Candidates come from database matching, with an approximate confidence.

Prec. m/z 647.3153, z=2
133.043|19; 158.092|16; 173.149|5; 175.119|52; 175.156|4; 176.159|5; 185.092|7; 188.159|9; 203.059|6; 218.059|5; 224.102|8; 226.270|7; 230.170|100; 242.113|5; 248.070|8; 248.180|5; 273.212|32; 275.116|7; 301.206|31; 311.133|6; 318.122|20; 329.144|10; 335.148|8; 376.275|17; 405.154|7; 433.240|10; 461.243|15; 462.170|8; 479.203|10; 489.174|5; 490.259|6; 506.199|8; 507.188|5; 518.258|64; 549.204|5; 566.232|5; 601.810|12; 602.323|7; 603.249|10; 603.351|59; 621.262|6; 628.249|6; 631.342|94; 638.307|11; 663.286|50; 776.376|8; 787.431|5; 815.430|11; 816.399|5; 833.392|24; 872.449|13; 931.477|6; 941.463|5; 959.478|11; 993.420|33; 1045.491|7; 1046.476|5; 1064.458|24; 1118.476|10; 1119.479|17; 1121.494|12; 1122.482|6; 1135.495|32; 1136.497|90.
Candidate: [TMT6plex]-AC[Carbamidomethyl]GLPSGSC[Carbamidomethyl]R
Match probability: 0.99
Close rivals: -
Mods: a TMT 6/10/11-plex tag on the N-terminus, carbamidomethylation on C2 and carbamidomethylation on C9
Calculated monoisotopic mass: 1292.6168 Da
Mass error: -0.6 ppm
Bonds covered: 9 of 9
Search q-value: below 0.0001
Measured neutral mass: 1292.616 Da
Labelled peaks:
133.043 Imm-C(cam)
158.092 y1-NH3
175.119 y1
185.092 PS internal
218.059 C[Carbamidomethyl]G internal
224.102 PSG-H2O internal
230.170 intact tag
242.113 PSG internal
248.070 SC[Carbamidomethyl] internal
273.212 a1
301.206 b1
318.122 y2-NH3
329.144 PSGS internal
335.148 y2
405.154 y3-NH3
433.240 a2
479.203 y4
489.174 PSGSC[Carbamidomethyl] internal
490.259 a3
518.258 b3
549.204 y5-NH3
566.232 y5
603.351 a4
631.342 b4
638.307 precursor-H2O^2+
663.286 y6
776.376 y7
787.431 a6
815.430 b6
833.392 y8
872.449 b7
941.463 b8-H2O
959.478 b8
993.420 y9

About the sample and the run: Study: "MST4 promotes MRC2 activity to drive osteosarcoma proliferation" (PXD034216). Sample species: Homo sapiens. Proteolytic enzyme: trypsin. The spectra come from Orbitrap Fusion, and fragmentation was by HCD.